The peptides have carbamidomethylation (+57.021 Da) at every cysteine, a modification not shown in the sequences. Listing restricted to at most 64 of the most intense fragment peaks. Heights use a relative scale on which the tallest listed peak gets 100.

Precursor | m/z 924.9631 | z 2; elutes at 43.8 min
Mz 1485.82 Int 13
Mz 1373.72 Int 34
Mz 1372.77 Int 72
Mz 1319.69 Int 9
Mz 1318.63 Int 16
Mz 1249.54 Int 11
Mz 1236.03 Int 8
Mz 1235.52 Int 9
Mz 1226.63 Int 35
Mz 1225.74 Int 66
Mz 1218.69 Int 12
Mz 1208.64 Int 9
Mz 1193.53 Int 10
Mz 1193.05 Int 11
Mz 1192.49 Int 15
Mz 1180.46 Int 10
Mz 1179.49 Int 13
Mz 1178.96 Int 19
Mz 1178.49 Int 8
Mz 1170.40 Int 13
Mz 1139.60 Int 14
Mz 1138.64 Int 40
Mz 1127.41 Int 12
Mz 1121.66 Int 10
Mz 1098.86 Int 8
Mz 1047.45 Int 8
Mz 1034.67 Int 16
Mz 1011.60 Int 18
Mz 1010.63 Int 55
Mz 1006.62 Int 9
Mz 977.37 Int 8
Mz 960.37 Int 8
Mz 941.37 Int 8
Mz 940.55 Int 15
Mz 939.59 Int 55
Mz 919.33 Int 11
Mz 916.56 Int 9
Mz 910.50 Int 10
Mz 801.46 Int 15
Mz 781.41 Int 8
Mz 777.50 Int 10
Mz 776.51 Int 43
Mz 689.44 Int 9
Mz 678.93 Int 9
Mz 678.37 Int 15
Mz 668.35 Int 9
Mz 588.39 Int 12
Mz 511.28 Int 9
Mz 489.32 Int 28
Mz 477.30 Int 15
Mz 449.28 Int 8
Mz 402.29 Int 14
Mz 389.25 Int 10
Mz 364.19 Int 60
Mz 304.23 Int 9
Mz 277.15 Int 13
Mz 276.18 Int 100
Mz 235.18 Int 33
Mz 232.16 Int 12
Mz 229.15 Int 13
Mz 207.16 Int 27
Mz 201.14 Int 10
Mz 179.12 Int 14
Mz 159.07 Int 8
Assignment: AYEIFSQAYSTVSGLGR
Reliability: high
Chemical formula: C83H125N21O27
Calculated mass: 1847.9054 Da
Bonds covered: 13 of 16
Protein match: Lysine 2,3-aminomutase related protein (Nmar_1772, A9A3W8)
Position in protein: 350-366
Taxon: Nitrosopumilus maritimus
Observed mass: 1847.912 Da
Marked peaks: y2 = 232.16; y4 = 402.29; y5 = 489.32; y6 = 588.39; y7 = 689.44; y8 = 776.51; y9 = 939.59; y10 = 1010.63; y11 = 1138.64; y12 = 1225.74; y13 = 1372.77; y14 = 1485.82; b2 = 235.18; b3 = 364.19; b4 = 477.30; b8 = 910.50; y11-NH3 = 1121.66; y12-NH3 = 1208.64; a2 = 207.16; a4 = 449.28; y8 M+1 = 777.50; y9 M+1 = 940.55; y10 M+1 = 1011.60; y11 M+1 = 1139.60; y12 M+1 = 1226.63; y13 M+1 = 1373.72

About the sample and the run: The sample is from Nitrosopumilus maritimus SCM1. Sample conditions: strain: SCM1; material: whole cells; medium: trace metal clean medium with 1 mM ammonia. The protease here was trypsin. Spectra from Orbitrap Fusion. Expect fragment mass errors of up to 0.5 m/z.